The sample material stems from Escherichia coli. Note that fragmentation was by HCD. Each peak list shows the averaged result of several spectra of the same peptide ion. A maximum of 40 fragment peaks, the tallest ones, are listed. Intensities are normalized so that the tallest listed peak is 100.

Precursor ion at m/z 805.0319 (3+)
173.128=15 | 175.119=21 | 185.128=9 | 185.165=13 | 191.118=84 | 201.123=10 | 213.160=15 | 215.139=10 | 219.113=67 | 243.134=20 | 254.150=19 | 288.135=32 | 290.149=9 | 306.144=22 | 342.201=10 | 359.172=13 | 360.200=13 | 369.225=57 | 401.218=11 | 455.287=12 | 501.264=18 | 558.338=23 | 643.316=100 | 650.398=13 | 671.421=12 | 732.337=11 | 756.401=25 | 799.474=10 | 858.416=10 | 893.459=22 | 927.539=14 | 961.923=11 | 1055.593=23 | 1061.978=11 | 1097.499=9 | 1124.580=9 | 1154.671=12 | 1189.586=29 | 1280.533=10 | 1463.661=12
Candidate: AFASLN[Deamidated]DMVSWC[Carbamidomethyl]HHLPGEQGR [strong]
Mods: deamidation on N6 and carbamidomethylation on C12
Chemical formula: C104H153N31O32S2
Calculated monoisotopic mass: 2412.0739 Da
Bonds covered: 8 of 20
Fragment matches: 173.128: internal SL-CO | 175.119: y(1) | 191.118: a(2) | 201.123: internal SL | 219.113: b(2) | 288.135: internal FAS-H2O | 290.149: b(3) | 306.144: internal FAS | 359.172: b(4)-H2O | 360.200: y(3) | 643.316: y(6) | 732.337: y(12)++ | 756.401: y(7) | 893.459: y(8) | 1463.661: y(12)